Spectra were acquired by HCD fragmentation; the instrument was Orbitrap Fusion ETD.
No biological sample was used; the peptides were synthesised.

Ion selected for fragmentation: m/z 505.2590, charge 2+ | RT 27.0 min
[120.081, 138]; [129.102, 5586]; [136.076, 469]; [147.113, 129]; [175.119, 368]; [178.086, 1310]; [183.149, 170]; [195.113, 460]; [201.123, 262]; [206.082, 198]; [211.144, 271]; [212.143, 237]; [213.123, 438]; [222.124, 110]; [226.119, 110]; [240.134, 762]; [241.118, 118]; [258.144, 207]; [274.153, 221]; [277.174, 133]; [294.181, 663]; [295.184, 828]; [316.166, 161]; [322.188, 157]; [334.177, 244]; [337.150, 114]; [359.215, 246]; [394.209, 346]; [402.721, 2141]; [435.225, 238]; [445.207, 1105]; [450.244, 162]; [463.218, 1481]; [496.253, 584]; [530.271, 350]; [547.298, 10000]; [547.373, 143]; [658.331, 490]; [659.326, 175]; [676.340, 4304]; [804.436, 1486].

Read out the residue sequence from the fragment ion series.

The precursor ion (m/z 505.2590, charge 2+) has a neutral mass of 1008.503 Da.

y-ion series, C-terminus onward, starting at 19.018 (water plus a proton):
y1 175.119: +156.101 = R
y2 322.188: +147.069 = F
y3 450.244: +128.056 = Q
y4 547.298: +97.054 = P
y5 676.340: +129.042 = E
y6 804.436: +128.096 = K
Spacing between the final y ion and MH+: 205.07 = Y with the terminal +42.01

b series, N-terminal end first, starting from the mass of a proton (1.007):
b1 206.082: +205.075 = Y with the terminal +42.01
b2 334.177: +128.095 = K
b3 463.218: +129.041 = E

[Acetyl]-YKEPQFR is the matched peptide, and its calculated mass is 1008.503 Da.

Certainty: 0.85
Assigned peaks: 120.081 Imm-F; 136.076 Imm-Y; 175.119 y1; 178.086 a1; 206.082 b1; 226.119 int(PQ); 240.134 int(KE-H2O); 258.144 int(KE); 274.153 y4(2+); 316.166 b2-H2O; 322.188 y2; 334.177 b2; 394.209 y6-NH3(2+); 402.721 y6(2+); 435.225 a3; 445.207 b3-H2O; 450.244 y3; 463.218 b3; 496.253 parent-H2O(2+); 530.271 y4-NH3; 547.298 y4; 658.331 y5-H2O; 676.340 y5; 804.436 y6